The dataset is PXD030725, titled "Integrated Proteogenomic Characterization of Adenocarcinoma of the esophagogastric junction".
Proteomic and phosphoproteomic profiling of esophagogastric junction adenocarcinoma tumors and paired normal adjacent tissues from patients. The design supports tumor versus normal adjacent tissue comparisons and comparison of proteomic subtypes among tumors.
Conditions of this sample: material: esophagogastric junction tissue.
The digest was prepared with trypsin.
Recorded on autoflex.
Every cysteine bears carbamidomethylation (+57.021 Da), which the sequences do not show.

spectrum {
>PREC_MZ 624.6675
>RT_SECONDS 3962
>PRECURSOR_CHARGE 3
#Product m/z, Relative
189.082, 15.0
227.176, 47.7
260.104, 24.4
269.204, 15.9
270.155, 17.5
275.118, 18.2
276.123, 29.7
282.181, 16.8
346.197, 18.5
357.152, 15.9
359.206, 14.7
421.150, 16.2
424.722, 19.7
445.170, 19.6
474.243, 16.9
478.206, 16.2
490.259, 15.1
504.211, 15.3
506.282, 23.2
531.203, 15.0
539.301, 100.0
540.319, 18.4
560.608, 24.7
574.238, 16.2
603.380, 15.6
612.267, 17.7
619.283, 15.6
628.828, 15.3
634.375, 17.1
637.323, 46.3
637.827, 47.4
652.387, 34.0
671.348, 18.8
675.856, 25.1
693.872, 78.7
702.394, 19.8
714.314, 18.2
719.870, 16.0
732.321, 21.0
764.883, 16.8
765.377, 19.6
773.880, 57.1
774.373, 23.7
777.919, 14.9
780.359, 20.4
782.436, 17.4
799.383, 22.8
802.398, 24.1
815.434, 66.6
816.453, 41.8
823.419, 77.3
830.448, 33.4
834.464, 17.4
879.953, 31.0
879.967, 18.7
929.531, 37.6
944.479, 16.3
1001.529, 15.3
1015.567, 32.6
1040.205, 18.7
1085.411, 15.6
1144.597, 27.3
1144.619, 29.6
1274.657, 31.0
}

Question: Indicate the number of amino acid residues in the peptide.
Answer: 15 residues long.

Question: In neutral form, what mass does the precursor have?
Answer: 1870.981 Da; that is (m/z − 1.00728) times 3.

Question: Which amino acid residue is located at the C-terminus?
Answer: Arginine (R).

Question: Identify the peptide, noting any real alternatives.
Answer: {"LIVCLEESLYIHNIR": "very high, 99%"}

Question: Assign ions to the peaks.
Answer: 539.301 = y4, 693.872 = y11++, 823.419 = y13++, 773.880 = y12++, 227.176 = b2, 637.827 = y10++ M+1, 637.323 = y10++, 652.387 = y5, 1015.567 = y8, 1144.619 = y9, 765.377 = y12-NH3++, 879.967 = y14++, 270.155 = y4++, 764.883 = y12-H2O++, 944.479 = b8, 628.828 = y10-NH3++

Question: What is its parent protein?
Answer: WD repeat domain phosphoinositide-interacting protein 2 (WIPI2, Q9Y4P8), residues 129 to 143.